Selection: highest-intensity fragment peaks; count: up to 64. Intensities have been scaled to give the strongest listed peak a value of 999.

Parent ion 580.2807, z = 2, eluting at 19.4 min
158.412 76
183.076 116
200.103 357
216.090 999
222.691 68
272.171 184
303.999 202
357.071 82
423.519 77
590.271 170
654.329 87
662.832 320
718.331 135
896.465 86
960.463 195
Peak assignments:
590.271: y6
718.331: y7 +Q
960.463: y9 +LE
200.103: b2 +AQ
654.329: y7-64
896.465: y9-64
183.076: b2-17
Rank 1: AQLEQGGPGM[+15.9949]R
Posterior probability: 0.90
PTMs: oxidation on M10 | Calculated monoisotopic mass: 1158.5452 Da | Precursor mass error: +1.5 ppm | Share of listed intensity explained: 36% | Bonds covered: 3 of 10 | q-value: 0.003 | Protein match: Coiled-coil and C2 domain-containing protein 1A (CC2D1A, A0AAA9S628) | Position in protein: 922-932

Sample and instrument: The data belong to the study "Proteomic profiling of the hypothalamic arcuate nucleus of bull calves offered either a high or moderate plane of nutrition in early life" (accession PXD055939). The sample was taken from Bos taurus. Experimental condition: material: hypothalamic arcuate nucleus. Protein cleavage by trypsin. Spectra were acquired by HCD fragmentation; the instrument was Q Exactive HF.